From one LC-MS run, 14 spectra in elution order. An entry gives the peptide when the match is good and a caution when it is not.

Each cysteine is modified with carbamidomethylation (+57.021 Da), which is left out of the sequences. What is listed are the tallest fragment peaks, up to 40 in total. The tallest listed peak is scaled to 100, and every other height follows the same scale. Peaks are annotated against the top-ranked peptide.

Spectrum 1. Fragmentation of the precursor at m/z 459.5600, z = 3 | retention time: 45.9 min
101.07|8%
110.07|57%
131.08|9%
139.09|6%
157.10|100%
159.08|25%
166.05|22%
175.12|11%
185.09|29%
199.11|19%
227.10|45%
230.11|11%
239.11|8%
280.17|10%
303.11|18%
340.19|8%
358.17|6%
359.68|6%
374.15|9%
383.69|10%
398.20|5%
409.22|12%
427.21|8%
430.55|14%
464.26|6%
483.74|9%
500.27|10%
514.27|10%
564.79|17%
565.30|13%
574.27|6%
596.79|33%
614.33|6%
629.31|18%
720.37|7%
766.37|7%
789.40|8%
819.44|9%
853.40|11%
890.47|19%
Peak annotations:
ion	m/z
y1 +M[Oxidation]	166.05
y2 +H	303.11
y3 +A	374.15
y6 +GVV	629.31
y7 +H	766.37
y7++	383.69
y8 +S	853.40
y9++ +I	483.74
y11++ +PE	596.79
y11+++	398.20
y12+++ +P	430.55
b2 +SP	185.09
y2-CH4SO	239.11
y4-CH4SO	409.22
y8-CH4SO	789.40
y11-CH4SO++	564.79
a2	157.10
int. PE-CO	199.11
int. PE	227.10
int. PEI	340.19
imm. H	110.07
Possible sequences:
- SPPEISHGVVAHM[Oxidation] (0.99)

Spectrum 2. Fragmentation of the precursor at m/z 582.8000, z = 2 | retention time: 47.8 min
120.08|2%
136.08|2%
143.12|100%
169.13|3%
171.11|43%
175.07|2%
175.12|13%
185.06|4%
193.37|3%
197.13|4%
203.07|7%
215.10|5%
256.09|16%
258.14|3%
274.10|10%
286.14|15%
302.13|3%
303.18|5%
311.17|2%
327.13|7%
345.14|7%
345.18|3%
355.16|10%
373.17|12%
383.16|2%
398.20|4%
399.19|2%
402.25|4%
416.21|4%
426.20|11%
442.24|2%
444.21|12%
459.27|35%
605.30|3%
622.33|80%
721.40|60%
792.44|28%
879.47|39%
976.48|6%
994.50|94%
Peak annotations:
ion	m/z
y1 +R	175.12
y2 +Q	303.18
y3 +V	402.25
y4 +G	459.27
y5 +Y	622.33
y6 +V	721.40
y7 +A	792.44
y8 +S	879.47
y9 +D	994.50
b2 +AV	171.11
b3 +D	286.14
b4 +S	373.17
b5 +A	444.21
y4-NH3	442.24
y5-NH3	605.30
y9-H2O	976.48
b4-H2O	355.16
b5-H2O	426.20
a2	143.12
a3	258.14
a4	345.18
a5	416.21
int. DS-CO	175.07
int. DS-H2O	185.06
int. DS	203.07
int. VD	215.10
int. DSA-H2O	256.09
int. DSA	274.10
int. VDS	302.13
imm. Y	136.08
Possible sequences:
- AVDSAVYGVQR (0.90)

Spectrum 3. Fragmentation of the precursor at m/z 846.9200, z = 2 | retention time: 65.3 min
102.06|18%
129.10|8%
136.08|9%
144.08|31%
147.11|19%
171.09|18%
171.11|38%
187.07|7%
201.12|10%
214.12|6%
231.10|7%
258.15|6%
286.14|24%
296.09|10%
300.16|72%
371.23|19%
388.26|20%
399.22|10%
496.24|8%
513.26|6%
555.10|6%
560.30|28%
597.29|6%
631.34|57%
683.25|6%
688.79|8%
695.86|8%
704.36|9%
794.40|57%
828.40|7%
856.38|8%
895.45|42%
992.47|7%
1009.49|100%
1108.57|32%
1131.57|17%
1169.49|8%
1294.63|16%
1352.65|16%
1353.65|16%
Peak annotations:
ion	m/z
y1 +K	147.11
y3 +LQ	388.26
y5 +GD	560.30
y6 +A	631.34
y7 +Y	794.40
y8 +T	895.45
y9 +N	1009.49
y10 +V	1108.57
y12 +GE	1294.63
y13++ +L	704.36
b2 +[Acetyl]-DK	286.14
b3 +L	399.22
y1-H2O	129.10
y9-NH3	992.47
y9-H2O++	496.24
a2	258.15
a3	371.23
int. LG	171.11
int. GE	187.07
int. VN	214.12
int. LGE	300.16
imm. E	102.06
imm. Y	136.08
Possible sequences:
- [Acetyl]-DKLGEVNTYAGDLQK (0.75)
- DK[Acetyl]LGEVNTYAGDLQK (0.10)
The site of the modification is ambiguous.

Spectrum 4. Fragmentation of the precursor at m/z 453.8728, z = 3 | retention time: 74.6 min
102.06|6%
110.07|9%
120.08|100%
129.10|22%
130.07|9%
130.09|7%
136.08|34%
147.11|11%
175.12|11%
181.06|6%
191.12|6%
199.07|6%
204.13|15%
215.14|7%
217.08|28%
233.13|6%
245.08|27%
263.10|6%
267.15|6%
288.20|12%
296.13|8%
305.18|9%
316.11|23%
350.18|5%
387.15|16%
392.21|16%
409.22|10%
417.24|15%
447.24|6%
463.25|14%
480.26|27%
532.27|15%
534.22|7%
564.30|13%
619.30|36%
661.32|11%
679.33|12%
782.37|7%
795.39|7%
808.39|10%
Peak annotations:
ion	m/z
y1 +K	147.11
y2 +G	204.13
y3 +T	305.18
y4 +S	392.21
y5 +A	463.25
y6 +T	564.30
y7 +D	679.33
b2 +DE	245.08
b3 +A	316.11
b4 +A	387.15
b5 +F	534.22
y1-H2O	129.10
y1-NH3	130.09
y7-H2O	661.32
y8-H2O	808.39
a2	217.08
int. FD	263.10
imm. E	102.06
imm. F	120.08
Possible sequences:
- DEAAFFDTASTGK (0.99)

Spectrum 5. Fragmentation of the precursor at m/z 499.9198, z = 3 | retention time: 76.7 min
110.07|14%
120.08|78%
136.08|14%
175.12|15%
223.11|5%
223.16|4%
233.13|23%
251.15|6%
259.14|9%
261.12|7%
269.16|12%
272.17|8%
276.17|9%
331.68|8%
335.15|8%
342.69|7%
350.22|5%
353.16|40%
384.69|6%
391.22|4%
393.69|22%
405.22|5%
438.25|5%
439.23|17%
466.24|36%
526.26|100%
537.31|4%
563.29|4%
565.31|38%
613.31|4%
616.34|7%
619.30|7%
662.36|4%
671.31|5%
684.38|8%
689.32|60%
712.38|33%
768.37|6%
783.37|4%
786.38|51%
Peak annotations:
ion	m/z
y1 +R	175.12
y2 +T	276.17
y3 +Y	439.23
y4 +S	526.26
y5 +Y	689.32
y6 +P	786.38
y6++	393.69
b3 +SQH	353.16
b4 +I	466.24
b5 +V	565.31
b6 +F	712.38
b7++ +P	405.22
y2-NH3	259.14
y5-H2O	671.31
y6-H2O	768.37
y6-H2O++	384.69
b3-H2O	335.15
a4	438.25
a5	537.31
a6	684.38
int. HI-CO	223.16
int. PY-CO	233.13
int. HI	251.15
int. PY	261.12
int. HIV	350.22
imm. H	110.07
imm. F	120.08
imm. Y	136.08
Possible sequences:
- SQHIVFPYSYTR (0.99)

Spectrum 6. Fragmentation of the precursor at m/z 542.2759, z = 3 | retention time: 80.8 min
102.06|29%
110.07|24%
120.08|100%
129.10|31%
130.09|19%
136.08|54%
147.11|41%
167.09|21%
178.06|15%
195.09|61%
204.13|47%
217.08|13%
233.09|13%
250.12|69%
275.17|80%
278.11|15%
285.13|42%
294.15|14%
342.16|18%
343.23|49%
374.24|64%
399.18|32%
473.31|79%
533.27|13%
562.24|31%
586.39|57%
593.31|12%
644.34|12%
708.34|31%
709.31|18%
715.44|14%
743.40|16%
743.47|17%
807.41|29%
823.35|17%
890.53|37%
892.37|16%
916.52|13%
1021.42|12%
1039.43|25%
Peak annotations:
ion	m/z
y1 +K	147.11
y2 +G	204.13
y3 +A	275.17
y4 +V	374.24
y5 +V	473.31
y6 +I	586.39
y7 +E	715.44
y10 +GGS	916.52
b2 +FH	285.13
b3 +N	399.18
b4 +Y	562.24
b5 +F	709.31
b7 +GG	823.35
b9 +SE	1039.43
y1-H2O	129.10
y1-NH3	130.09
b8-H2O	892.37
b9-H2O	1021.42
int. SE	217.08
int. NY-CO	250.12
int. NY	278.11
imm. E	102.06
imm. H	110.07
imm. F	120.08
imm. Y	136.08
Possible sequences:
- FHNYFGGSEIVVAGK (0.99)

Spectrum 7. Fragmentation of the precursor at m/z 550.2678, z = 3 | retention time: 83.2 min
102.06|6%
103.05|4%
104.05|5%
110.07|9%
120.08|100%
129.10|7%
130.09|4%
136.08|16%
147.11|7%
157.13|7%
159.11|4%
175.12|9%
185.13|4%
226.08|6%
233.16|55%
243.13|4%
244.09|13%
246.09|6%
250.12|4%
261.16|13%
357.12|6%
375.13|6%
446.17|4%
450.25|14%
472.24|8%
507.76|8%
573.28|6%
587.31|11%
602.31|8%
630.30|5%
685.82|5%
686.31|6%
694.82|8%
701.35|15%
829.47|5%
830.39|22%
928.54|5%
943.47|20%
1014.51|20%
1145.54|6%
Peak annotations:
ion	m/z
y1 +R	175.12
y4 +GFA	450.25
y5 +H	587.31
y6 +N	701.35
y7 +E	830.39
y8 +L	943.47
y8++	472.24
y9 +A	1014.51
y9++	507.76
y10 +M	1145.54
y10++	573.28
y11++ +N	630.30
y12++ +E	694.82
b2 +FL	261.16
y12-H2O++	685.82
y12-NH3++	686.31
a2	233.16
int. AL-CO	157.13
int. AL	185.13
int. EN-H2O	226.08
int. LE	243.13
int. EN	244.09
int. NM	246.09
int. ENM-H2O	357.12
int. ENM	375.13
int. ENMA	446.17
imm. E	102.06
imm. M	104.05
imm. H	110.07
imm. F	120.08
Possible sequences:
- FLENMALENHGFAR (0.99)

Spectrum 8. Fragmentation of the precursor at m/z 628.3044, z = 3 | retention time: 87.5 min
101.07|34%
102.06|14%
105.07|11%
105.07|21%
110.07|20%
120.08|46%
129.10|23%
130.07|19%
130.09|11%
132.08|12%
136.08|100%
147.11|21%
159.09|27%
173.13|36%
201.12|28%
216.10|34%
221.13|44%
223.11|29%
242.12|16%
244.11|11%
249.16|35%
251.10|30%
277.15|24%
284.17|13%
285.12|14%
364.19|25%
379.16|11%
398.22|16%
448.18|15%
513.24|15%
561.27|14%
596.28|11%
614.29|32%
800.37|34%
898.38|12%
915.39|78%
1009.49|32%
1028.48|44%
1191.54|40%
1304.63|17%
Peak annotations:
ion	m/z
y1 +K	147.11
y2 +H	284.17
y3 +N	398.22
y4 +D	513.24
y5 +T	614.29
y6 +W	800.37
y7 +D	915.39
y8 +I	1028.48
y9 +Y	1191.54
y9++	596.28
y10 +L	1304.63
b2 +LS	201.12
y1-H2O	129.10
y1-NH3	130.09
y7-NH3	898.38
b5-H2O	561.27
a2	173.13
int. SQ	216.10
int. SY-CO	223.11
int. YL-CO	249.16
int. SY	251.10
int. YL	277.15
int. SYL	364.19
int. QSY	379.16
imm. Q	101.07
imm. H	110.07
imm. Y	136.08
imm. W	159.09
Possible sequences:
- LSQSYLYIDWTDNHK (0.99)

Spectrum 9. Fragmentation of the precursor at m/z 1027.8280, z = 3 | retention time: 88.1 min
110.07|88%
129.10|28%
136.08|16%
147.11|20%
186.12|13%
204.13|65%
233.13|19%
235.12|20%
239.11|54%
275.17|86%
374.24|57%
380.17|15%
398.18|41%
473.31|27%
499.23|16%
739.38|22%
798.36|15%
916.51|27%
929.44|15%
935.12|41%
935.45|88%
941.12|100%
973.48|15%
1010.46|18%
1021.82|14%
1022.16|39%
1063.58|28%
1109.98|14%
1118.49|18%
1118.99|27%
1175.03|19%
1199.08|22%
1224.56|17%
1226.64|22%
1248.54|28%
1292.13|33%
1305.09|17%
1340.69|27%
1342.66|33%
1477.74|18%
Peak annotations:
ion	m/z
y1 +K	147.11
y2 +G	204.13
y3 +A	275.17
y4 +V	374.24
y5 +V	473.31
y10	916.51
y11 +F	1063.58
y12 +Y	1226.64
y13 +N	1340.69
y14 +H	1477.74
y14++	739.38
y22++	1199.08
y24++ +SV	1292.13
y25++ +T	1342.66
y26+++ +H	941.12
y27+++ +P	973.48
b3 +YPH	398.18
b4 +T	499.23
b22++	1248.54
b23++ +I	1305.09
y1-H2O	129.10
y2-H2O	186.12
b3-H2O	380.17
b21-H2O++	1175.03
a2	233.13
p-H2O+++	1021.82
p-NH3+++	1022.16
int. PH	235.12
int. HT	239.11
imm. H	110.07
imm. Y	136.08
Possible sequences:
- YPHTSVTDVTQNNFHNYFGGSEIVVAGK (0.99)

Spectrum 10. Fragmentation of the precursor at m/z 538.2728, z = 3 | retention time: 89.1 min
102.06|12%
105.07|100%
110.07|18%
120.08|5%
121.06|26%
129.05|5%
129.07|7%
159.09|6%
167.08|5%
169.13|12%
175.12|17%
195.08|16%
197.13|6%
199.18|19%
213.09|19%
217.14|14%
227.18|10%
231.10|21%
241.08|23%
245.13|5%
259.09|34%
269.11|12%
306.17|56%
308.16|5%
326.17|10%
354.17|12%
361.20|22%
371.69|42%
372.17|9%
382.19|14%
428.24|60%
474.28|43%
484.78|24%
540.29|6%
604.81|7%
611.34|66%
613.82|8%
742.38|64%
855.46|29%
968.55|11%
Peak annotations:
ion	m/z
y1 +R	175.12
y2 +W	361.20
y3 +L	474.28
y4 +H	611.34
y4++	306.17
y5 +M	742.38
y5++	371.69
y6 +L	855.46
y6++	428.24
y7 +I	968.55
y7++	484.78
y9++ +EE	613.82
b2 +[Acetyl]-DT	259.09
y8-H2O++	540.29
y9-H2O++	604.81
b2-H2O	241.08
a2	231.10
int. IL-CO	199.18
int. LM-CO	217.14
int. IL	227.18
int. LM	245.13
int. MH	269.11
int. LMH	382.19
imm. E	102.06
imm. H	110.07
imm. W	159.09
Possible sequences:
- [Acetyl]-DTKEEILMHLWR (0.90)

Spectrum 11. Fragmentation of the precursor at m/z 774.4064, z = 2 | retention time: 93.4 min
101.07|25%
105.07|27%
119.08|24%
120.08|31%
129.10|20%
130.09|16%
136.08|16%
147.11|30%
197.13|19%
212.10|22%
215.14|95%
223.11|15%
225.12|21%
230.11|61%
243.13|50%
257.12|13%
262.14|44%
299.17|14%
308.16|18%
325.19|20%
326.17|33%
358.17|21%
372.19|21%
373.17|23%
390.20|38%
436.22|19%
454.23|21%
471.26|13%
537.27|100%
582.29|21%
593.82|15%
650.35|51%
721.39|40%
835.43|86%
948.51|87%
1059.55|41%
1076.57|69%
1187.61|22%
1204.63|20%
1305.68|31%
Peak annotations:
ion	m/z
y1 +K	147.11
y2 +D	262.14
y3 +Q	390.20
y4 +F	537.27
y5 +L	650.35
y6 +A	721.39
y7 +N	835.43
y8 +L	948.51
y9 +Q	1076.57
y10 +Q	1204.63
y11 +T	1305.68
b2 +EL	243.13
y1-H2O	129.10
y1-NH3	130.09
y3-H2O	372.19
y3-NH3	373.17
y9-NH3	1059.55
y10-NH3	1187.61
y10-H2O++	593.82
b2-H2O	225.12
b3-H2O	326.17
b4-H2O	454.23
b5-H2O	582.29
a2	215.14
int. TQ-H2O	212.10
int. TQ	230.11
int. QQ	257.12
int. LNA	299.17
int. TQQ	358.17
int. LTQQ	471.26
imm. Q	101.07
imm. F	120.08
Possible sequences:
- ELTQQLNALFQDK (0.99)

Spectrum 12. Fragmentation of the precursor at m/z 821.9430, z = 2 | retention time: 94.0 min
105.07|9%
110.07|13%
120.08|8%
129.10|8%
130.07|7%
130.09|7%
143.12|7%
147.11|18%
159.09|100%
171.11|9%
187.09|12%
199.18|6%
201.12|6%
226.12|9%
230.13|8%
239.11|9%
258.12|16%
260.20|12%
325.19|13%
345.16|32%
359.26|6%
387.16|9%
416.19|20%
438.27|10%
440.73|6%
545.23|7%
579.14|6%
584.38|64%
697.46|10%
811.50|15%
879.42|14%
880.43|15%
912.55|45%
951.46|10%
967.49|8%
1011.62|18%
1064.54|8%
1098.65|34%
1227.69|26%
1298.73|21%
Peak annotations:
ion	m/z
y1 +K	147.11
y2 +I	260.20
y3 +V	359.26
y5 +PQ	584.38
y6 +L	697.46
y7 +N	811.50
y8 +T	912.55
y9 +V	1011.62
y10 +S	1098.65
y11 +E	1227.69
y12 +A	1298.73
b3 +SAW	345.16
b4 +A	416.19
b5 +E	545.23
y1-H2O	129.10
y1-NH3	130.09
int. VT	201.12
int. PQ	226.12
int. AW-CO	230.13
int. AW	258.12
int. NLP	325.19
int. WAE	387.16
int. LPQV	438.27
imm. W	159.09
Possible sequences:
- SAWAESVTNLPQVIK (0.99)

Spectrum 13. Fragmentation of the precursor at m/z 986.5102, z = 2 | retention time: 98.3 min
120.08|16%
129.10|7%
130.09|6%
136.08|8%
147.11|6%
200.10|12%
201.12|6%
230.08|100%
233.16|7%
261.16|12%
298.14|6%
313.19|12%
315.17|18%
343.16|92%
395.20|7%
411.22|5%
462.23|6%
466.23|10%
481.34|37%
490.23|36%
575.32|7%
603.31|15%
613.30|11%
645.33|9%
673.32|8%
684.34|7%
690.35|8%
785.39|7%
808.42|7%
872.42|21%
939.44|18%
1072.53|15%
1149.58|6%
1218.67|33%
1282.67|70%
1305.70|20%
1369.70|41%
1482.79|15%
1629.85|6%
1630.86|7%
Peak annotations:
ion	m/z
y1 +K	147.11
y3 +M[Oxidation]T	395.20
y4 +A	466.23
y5 +F	613.30
y6 +A	684.34
y7 +T	785.39
y8 +S	872.42
y10 +SI	1072.53
y12 +PL	1282.67
y13 +S	1369.70
y14 +L	1482.79
y15 +F	1629.85
b2 +DN	230.08
b3 +I	343.16
b4 +F	490.23
b5 +L	603.31
b6 +S	690.35
y1-H2O	129.10
y1-NH3	130.09
y8-CH4SO	808.42
y12-CH4SO	1218.67
y13-CH4SO	1305.70
b6-NH3	673.32
a3	315.17
a4	462.23
a5	575.32
int. LS	201.12
int. IF-CO	233.16
int. IF	261.16
imm. F	120.08
y15 M+1	1630.86
Possible sequences:
- DNIFLSPLSISTAFAM[Oxidation]TK (0.99)

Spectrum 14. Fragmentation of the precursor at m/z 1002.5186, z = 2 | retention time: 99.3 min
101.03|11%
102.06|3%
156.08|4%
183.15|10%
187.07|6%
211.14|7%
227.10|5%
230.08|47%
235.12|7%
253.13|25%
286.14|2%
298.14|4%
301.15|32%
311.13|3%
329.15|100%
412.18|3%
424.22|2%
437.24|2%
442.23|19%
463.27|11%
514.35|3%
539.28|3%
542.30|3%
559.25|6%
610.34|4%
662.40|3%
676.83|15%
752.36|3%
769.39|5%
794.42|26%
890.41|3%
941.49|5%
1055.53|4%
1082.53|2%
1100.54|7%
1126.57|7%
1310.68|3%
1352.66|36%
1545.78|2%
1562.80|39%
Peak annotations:
ion	m/z
y1 +H	156.08
y2 +P	253.13
y4 +PL	463.27
y5 +F	610.34
y7 +PS	794.42
y8 +F	941.49
y9 +N	1055.53
y10 +A	1126.57
y12 +PE	1352.66
y12++	676.83
y14 +PL	1562.80
b1 +[Carbamyl]-G	101.03
b2 +E	230.08
b3 +V	329.15
b4 +L	442.23
b5 +P	539.28
y2-H2O	235.12
y14-NH3	1545.78
b3-H2O	311.13
b4-H2O	424.22
a3	301.15
int. LP-CO	183.15
int. LP	211.14
int. PE	227.10
int. PEA	298.14
int. PEAN	412.18
int. PLPE	437.24
int. PSFPL	542.30
int. PEANF	559.25
imm. E	102.06
Possible sequences:
- [Carbamyl]-GEVLPLPEANFPSFPLPH (0.99)

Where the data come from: Species: Homo sapiens. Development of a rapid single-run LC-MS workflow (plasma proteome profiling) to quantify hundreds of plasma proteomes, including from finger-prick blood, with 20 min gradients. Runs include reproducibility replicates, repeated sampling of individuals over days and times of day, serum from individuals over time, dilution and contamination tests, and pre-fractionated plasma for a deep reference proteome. Experimental condition: extract: depleted plasma, basic reversed-phase peptide fraction; fraction: 4. Fragment ions were generated by HCD.